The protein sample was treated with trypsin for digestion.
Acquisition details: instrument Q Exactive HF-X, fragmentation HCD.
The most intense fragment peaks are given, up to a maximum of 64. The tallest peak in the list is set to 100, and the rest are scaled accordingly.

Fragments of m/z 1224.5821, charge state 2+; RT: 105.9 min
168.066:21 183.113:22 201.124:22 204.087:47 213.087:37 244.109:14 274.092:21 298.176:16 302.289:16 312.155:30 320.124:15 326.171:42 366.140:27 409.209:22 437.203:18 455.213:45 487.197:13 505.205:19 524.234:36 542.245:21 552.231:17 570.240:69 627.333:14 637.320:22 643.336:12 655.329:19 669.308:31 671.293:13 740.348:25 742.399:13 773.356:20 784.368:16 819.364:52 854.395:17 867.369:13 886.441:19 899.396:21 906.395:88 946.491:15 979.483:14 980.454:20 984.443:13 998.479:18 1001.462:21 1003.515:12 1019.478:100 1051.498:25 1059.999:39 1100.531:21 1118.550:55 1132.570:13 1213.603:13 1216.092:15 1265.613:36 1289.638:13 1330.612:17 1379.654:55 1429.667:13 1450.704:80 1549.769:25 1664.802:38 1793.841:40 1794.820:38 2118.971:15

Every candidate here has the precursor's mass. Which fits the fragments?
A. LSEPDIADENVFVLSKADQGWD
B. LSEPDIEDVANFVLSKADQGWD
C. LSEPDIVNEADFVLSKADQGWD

LSEPDIEDVANFVLSKADQGWD, choice B. Matched fragment ions of the b and y series: 15 for A, 22 for B and 15 for C.

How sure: 0.99
Marked peaks: b2-H2O (183.113), b2 (201.124), internal-PD (213.087), internal-GW (244.109), b3-H2O (312.155), y2 (320.124), internal-PDI (326.171), b4-H2O (409.209), internal-EPDI (455.213), y4-H2O (487.197), y4 (505.205), b5-H2O (524.234), b5 (542.245), internal-PDIED (570.240), a6 (627.333), b6-H2O (637.320), b6 (655.329), internal-PDIEDV (669.308), b7 (784.368), y7 (819.364), b8 (899.396), y8 (906.395), b9-H2O (980.454), b9 (998.479), y9-H2O (1001.462), y9 (1019.478), b10-H2O (1051.498), y19(2+) (1059.999), y10-H2O (1100.531), y10 (1118.550), prec-NH3(2+) (1216.092), y11 (1265.613), b12 (1330.612), y12 (1379.654), b13 (1429.667), y13 (1450.704), y14 (1549.769), y15 (1664.802), y16 (1793.841), y19 (2118.971)